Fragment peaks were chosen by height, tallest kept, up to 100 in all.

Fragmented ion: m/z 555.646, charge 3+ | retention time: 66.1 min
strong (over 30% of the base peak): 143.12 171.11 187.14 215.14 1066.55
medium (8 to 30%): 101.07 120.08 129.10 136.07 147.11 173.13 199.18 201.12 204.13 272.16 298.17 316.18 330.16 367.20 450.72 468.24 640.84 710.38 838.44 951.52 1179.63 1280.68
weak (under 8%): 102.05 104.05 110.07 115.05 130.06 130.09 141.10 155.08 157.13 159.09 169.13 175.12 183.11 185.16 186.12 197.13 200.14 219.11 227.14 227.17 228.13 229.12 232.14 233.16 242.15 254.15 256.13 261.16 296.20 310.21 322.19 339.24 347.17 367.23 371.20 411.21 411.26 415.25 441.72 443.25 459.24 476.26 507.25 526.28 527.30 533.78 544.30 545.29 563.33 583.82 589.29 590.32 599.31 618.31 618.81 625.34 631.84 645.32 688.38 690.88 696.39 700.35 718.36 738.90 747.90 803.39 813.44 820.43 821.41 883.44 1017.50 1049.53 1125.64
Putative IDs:
1. AVTLTLDIQK[GG]TYGK (99%)
Matched intensity: 78%; Backbone bonds with an ion: 12 of 13; Observed mass: 1663.916 Da; Residues whose order the peaks leave open: A1-V2
Fragment annotation: 101.07 (imm. Q) | 129.10 (y1-H2O) | 130.09 (y1-NH3) | 136.07 (imm. Y) | 143.12 (a2) | 147.11 (y1) | 171.11 (b2) | 173.13 (internal VT-CO) | 183.11 (internal VT-H2O) | 186.12 (y2-H2O) | 187.14 (internal TL-CO) | 197.13 (internal TL-H2O) | 201.12 (internal VT) | 204.13 (y2) | 215.14 (internal TL) | 229.12 (internal LD) | 242.15 (internal IQ) | 254.15 (b3-H2O) | 272.16 (b3) | 298.17 (internal TLT-H2O) | 316.18 (internal TLT) | 330.16 (internal TLD) | 367.20 (y3) | 367.23 (b4-H2O) | 371.20 (internal QK[GG]) | 411.21 (y6-NH3^2) | 415.25 (internal VTLT) | 443.25 (internal LTLD) | 468.24 (y4) | 476.26 (y7^2) | 507.25 (internal K[GG]TY) | 533.78 (y8^2) | 590.32 (y9^2) | 599.31 (internal DIQK[GG]) | 631.84 (y10-H2O^2) | 640.84 (y10^2) | 688.38 (y11-H2O^2) | 696.39 (b7-H2O) | 710.38 (y5) | 738.90 (y12-H2O^2) | 747.90 (y12^2) | 820.43 (y6-H2O) | 821.41 (y6-NH3) | 838.44 (y6) | 951.52 (y7) | 1049.53 (y8-NH3) | 1066.55 (y8) | 1179.63 (y9) | 1280.68 (y10)

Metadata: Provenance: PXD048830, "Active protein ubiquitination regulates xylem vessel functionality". The sample is from Arabidopsis thaliana. Sample conditions: material: seedling; treatment: dexamethasone (DEX); dose: 10 uM; time: 6 h; medium: Murashige and Skoog medium; extract: ubiquitin remnant (K-ε-GG) peptide immunoprecipitation. enzyme=trypsin. Instrument: Q Exactive Plus; fragmentation: HCD.